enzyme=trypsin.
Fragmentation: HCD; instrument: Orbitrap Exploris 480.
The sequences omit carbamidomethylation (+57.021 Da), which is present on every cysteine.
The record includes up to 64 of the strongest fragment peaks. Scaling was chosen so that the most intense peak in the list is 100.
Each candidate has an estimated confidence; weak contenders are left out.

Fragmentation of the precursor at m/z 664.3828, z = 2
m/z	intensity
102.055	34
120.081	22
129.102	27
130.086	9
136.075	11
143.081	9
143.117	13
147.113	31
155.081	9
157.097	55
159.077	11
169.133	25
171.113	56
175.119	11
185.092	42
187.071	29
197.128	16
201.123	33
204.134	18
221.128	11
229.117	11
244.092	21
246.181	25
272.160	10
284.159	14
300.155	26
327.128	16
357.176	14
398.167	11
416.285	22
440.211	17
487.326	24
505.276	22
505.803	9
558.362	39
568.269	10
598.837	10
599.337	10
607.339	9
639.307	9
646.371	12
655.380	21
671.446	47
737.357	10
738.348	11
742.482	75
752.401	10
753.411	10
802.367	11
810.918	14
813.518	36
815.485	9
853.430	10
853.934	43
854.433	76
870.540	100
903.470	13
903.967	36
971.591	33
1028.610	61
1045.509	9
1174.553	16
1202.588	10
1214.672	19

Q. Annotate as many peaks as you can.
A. 147.113 [y1 +K] | 246.181 [y2 +V] | 416.285 [y4 +GI] | 487.326 [y5 +A] | 558.362 [y6 +A] | 671.446 [y7 +L] | 742.482 [y8 +A] | 813.518 [y9 +A] | 870.540 [y10 +G] | 971.591 [y11 +T] | 1028.610 [y12 +G] | 1214.672 [y14 +GE] | 171.113 [b2 +LG] | 300.155 [b3 +E] | 357.176 [b4 +G] | 129.102 [y1-H2O] | 130.086 [y1-NH3] | 505.803 [y12-H2O++] | 598.837 [y14-H2O++] | 440.211 [b5-H2O] | 568.269 [b7-H2O] | 639.307 [b8-H2O] | 752.401 [b9-H2O] | 143.117 [a2] | 272.160 [a3] | 655.380 [p-H2O++] | 143.081 [int(AA)] | 159.077 [int(GT)] | 187.071 [int(GE)] | 244.092 [int(GEG)] | 102.055 [E immonium] | 599.337 [y14-H2O++ iso1]

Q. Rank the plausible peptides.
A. LGEGTGAALAAGIVK (very strong)

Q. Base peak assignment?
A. Peak m/z 870.540 -> y10: the last 10 residues (GAALAAGIVK), charge 1+.